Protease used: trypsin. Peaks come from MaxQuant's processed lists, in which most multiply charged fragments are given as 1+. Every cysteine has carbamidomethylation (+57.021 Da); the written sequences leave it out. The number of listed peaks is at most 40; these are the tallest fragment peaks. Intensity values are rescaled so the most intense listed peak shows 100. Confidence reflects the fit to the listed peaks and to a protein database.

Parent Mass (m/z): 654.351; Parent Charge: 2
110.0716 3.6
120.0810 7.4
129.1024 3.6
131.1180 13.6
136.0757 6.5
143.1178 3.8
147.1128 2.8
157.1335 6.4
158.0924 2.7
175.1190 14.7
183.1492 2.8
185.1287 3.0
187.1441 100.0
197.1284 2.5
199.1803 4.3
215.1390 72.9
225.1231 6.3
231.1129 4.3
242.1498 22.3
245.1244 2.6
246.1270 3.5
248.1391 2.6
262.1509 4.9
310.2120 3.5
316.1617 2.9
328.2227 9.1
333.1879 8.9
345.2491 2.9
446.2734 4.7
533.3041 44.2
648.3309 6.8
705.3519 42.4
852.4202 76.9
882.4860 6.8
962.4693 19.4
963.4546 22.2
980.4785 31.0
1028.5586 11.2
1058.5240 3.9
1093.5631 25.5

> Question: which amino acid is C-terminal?
R, that is, arginine.

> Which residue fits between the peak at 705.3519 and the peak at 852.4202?
Subtraction gives 147.0683, which matches the residue mass of phenylalanine (F) (147.0684).

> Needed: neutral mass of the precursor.
The calculation (m/z − 1.00728) × 2 returns 1306.687 Da.

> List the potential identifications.
TLLQFGDSLASR - almost certain

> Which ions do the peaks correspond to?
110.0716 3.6 ?
120.0810 7.4 immonium F
129.1024 3.6 ?
131.1180 13.6 ?
136.0757 6.5 ?
143.1178 3.8 ?
147.1128 2.8 ?
157.1335 6.4 internal LA-28
158.0924 2.7 y1-17
175.1190 14.7 y1
183.1492 2.8 ?
185.1287 3.0 internal LA
187.1441 100.0 a2
197.1284 2.5 b2-18
199.1803 4.3 ?
215.1390 72.9 b2
225.1231 6.3 ?
231.1129 4.3 ?
242.1498 22.3 internal LQ
245.1244 2.6 y2-17
246.1270 3.5 ?
248.1391 2.6 ?
262.1509 4.9 y2
310.2120 3.5 b3-18
316.1617 2.9 y3-17
328.2227 9.1 b3
333.1879 8.9 y3
345.2491 2.9 ?
446.2734 4.7 y4
533.3041 44.2 y5
648.3309 6.8 y6
705.3519 42.4 y7
852.4202 76.9 y8
882.4860 6.8 ?
962.4693 19.4 y9-18
963.4546 22.2 y9-17
980.4785 31.0 y9
1028.5586 11.2 ?
1058.5240 3.9 ?
1093.5631 25.5 y10

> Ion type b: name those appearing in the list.
b2 and b3.

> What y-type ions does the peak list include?
y1, y2, y3, y4, y5, y6, y7, y8, y9 and y10.

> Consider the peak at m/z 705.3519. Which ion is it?
m/z 705.3519 corresponds to y7, i.e. the last 7 residues (GDSLASR), charge 1+.